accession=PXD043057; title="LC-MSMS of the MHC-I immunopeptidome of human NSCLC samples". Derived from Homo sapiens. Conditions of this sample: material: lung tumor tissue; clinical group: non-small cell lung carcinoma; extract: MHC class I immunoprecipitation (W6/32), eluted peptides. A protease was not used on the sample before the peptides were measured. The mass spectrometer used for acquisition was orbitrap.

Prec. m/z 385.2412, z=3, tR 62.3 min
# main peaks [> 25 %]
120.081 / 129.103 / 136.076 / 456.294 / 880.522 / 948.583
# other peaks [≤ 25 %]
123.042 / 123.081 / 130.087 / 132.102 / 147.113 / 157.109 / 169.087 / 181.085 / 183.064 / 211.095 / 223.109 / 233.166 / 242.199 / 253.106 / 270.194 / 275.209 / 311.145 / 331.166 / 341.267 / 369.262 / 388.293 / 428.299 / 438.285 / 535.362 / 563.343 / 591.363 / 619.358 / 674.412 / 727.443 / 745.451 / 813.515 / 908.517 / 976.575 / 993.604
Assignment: RLVSYFIKK
Probability correct: 99%
Lower-ranked matches: none found
Modified residues: none
Chemical formula: C56H92N14O12
Monoisotopic mass: 1152.7019 Da
Precursor mass error: -0.1 ppm
Bond coverage: 7 of 8
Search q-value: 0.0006
Protein's organism: Homo sapiens
Precursor neutral mass: 1152.702 Da
Annotated peaks: 136.076 imm Y | 120.081 imm F | 129.103 y1-H2O | 456.294 b4 | 591.363 a5 | 270.194 b2 | 275.209 y2 | 369.262 b3 | 619.358 b5 | 535.362 y4 | 428.299 a4 | 438.285 b4-H2O | 341.267 a3 | 147.113 y1 | 388.293 y3 | 130.087 y1-NH3 | 242.199 a2